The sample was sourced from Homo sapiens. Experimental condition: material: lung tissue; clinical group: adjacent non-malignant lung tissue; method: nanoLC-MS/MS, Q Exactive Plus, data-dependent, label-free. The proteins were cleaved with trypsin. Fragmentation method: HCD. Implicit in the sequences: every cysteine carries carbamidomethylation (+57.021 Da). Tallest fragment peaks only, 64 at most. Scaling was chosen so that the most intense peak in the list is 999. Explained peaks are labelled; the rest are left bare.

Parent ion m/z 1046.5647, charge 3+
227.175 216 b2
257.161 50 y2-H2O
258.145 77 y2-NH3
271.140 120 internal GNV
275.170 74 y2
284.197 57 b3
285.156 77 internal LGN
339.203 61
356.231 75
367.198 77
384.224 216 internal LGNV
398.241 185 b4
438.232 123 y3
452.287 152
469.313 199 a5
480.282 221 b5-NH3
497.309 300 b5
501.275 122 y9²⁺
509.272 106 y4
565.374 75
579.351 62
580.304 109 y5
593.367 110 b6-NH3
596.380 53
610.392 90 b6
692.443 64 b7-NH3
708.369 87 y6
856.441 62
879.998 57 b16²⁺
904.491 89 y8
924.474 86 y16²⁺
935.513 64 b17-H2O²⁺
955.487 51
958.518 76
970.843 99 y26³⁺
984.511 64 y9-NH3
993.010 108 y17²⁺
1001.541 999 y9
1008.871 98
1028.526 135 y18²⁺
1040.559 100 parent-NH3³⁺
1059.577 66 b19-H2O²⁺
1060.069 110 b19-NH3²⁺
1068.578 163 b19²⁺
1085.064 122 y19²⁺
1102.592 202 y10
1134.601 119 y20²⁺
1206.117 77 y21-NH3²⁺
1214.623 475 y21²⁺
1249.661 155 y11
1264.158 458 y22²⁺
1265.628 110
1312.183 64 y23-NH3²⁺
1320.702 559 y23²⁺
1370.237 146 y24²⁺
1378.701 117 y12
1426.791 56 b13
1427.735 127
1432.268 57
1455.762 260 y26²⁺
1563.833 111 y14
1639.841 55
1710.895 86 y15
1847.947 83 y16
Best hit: LLGNVLVCVLAHHFGKEFTPPVQAAYQK selected as M+1 (confidence 0.90)
Chemical formula: C146H226N38O37S
Calculated mass: 3135.6692 Da
Cleavages seen: 23 of 27
Species: Homo sapiens
Measured neutral mass: 3136.672 Da (M+1 peak)
Order not fixed by the main ion series: G15-K16, P21-V22, Q27-K28